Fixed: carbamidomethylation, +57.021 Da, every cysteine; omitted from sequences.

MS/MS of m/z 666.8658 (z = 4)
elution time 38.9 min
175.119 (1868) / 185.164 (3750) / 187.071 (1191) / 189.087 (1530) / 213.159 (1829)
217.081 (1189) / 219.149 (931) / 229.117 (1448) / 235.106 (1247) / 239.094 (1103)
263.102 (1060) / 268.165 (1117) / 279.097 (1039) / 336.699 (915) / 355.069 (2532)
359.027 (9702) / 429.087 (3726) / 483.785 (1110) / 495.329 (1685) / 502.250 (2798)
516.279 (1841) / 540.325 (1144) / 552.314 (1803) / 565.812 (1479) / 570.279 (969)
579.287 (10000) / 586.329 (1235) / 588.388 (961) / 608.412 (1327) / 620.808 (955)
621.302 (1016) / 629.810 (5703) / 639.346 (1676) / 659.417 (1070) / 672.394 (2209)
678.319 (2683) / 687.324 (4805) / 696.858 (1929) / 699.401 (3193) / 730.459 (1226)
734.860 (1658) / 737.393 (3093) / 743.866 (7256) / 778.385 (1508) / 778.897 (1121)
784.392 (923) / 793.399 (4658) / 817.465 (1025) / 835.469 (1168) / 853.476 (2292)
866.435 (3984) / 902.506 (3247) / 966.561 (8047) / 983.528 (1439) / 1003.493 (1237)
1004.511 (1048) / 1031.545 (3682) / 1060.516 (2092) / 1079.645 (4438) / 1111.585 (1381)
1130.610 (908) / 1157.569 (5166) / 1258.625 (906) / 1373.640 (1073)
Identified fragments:
175.12	y_1
737.39	y_6
866.44	y_7
1003.49	y_8
502.25	y_8^2
1060.52	y_9
1157.57	y_10
579.29	y_10^2
1258.63	y_11
629.81	y_11^2
1373.64	y_12
687.32	y_12^2
743.87	y_13^2
793.40	y_14^2
983.53	y_18^2
187.07	b_2
699.40	b_7
853.48	b_9
966.56	b_10
483.79	b_10^2
1079.65	b_11
540.33	b_11^2
570.28	y_10-H2O^2
620.81	y_11-H2O^2
621.30	y_11-NH3^2
678.32	y_12-H2O^2
734.86	y_13-H2O^2
784.39	y_14-H2O^2
835.47	b_9-H2O
185.16	internal-LV-CO
189.09	internal-DT-CO
213.16	internal-LV
217.08	internal-DT
229.12	internal-ID
235.11	internal-SF
268.17	internal-PGL
Top candidate: ADATLKVPGLLVIDTPGHESFTNLR
Est. probability: 99%
Modifications: none
Formula: C119H194N32O37
Mass error: +2.2 ppm
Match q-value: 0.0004
Residues the ladder does not order: A1-D2, A3-V7, P8-G9, S20-L24

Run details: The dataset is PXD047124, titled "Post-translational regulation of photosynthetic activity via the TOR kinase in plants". Sample: Nicotiana benthamiana. The sample: material: leaf; treatment: AZD-8055 (TOR inhibitor); dose: 10 µM. Peptides were produced with trypsin as the protease. The instrument was Q Exactive, and the fragmentation method was HCD.